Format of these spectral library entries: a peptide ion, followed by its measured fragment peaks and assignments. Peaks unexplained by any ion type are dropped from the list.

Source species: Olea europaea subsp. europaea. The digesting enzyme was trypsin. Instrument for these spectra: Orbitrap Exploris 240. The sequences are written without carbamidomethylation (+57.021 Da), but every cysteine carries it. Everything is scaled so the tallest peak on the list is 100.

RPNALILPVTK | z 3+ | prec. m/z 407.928
[129.102, 22] y1-H2O
[147.113, 31] y1
[169.134, 20] internal PV-CO
[197.129, 26] internal PV
[201.124, 28] internal VT
[222.644, 19] y4^2
[230.148, 19] y2-H2O
[248.160, 64] y2
[368.206, 22] b3
[411.245, 33] a4
[439.242, 94] b4
[444.282, 100] y4
[524.330, 33] y10-H2O^2
[552.322, 92] b5
[557.364, 19] y5
[637.418, 35] a6
[665.412, 35] b6
Confidence: 0.99

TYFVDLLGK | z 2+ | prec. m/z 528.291
[120.081, 25] F immonium
[129.103, 7] y1-H2O
[136.076, 24] Y immonium
[147.113, 6] y1
[204.134, 15] y2
[219.149, 5] internal FV-CO
[237.123, 100] a2
[247.143, 4] internal FV
[265.119, 13] b2
[317.219, 13] y3
[328.187, 5] internal VDL
[342.204, 4] internal DLL
[362.171, 18] internal FVD
[430.303, 8] y4
[475.257, 9] internal FVDL
[545.328, 12] y5
[644.403, 10] y6
[791.465, 26] y7
Confidence: 0.99

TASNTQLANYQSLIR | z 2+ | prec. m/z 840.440
[136.076, 21] Y immonium
[145.097, 22] a2
[173.092, 15] b2
[175.119, 28] y1
[216.098, 15] internal NT
[260.124, 12] b3
[457.205, 12] b5-H2O
[488.317, 22] y4
[616.376, 15] y5
[779.444, 22] y6
[893.488, 45] y7
[964.520, 100] y8
[1077.600, 70] y9
[1205.667, 37] y10
[1306.711, 28] y11
Confidence: 0.99